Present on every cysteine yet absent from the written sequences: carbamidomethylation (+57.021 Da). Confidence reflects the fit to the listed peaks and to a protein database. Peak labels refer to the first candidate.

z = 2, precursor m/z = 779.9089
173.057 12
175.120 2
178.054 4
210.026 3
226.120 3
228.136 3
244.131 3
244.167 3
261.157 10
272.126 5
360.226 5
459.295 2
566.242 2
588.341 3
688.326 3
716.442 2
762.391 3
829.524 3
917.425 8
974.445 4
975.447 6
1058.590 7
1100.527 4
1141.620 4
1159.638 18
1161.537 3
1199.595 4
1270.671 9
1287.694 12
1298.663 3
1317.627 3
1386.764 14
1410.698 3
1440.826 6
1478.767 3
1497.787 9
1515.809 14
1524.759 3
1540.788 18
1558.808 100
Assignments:
  261.16 y2
  360.23 y3
  459.30 y4
  588.34 y5
  829.52 y7
  1058.59 y9
  1159.64 y10
  1287.69 y11
  1386.76 y12
  173.06 b1
  272.13 b2
  1100.53 b9
  1199.60 b10
  1298.66 b11
  1141.62 y10-H2O
  1270.67 y11-NH3
  244.13 a2
  1558.81 parent
Shortlist:
1. [Carbamyl]-EVQTNDLKEVVNK: strong
Formula: C65H111N19O25
Calculated mass: 1557.7999 Da
Precursor mass error: +2.2 ppm
Backbone bonds with an ion: 9 of 12
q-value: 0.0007
Protein's organism: Homo sapiens
Neutral mass: 1557.803 Da

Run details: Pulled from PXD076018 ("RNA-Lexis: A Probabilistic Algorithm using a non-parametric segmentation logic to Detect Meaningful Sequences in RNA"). Sample organism: Homo sapiens. The proteins had been digested by trypsin. For these measurements the instrument was Orbitrap Exploris 480. Note that fragments of known charge are reported as if singly charged.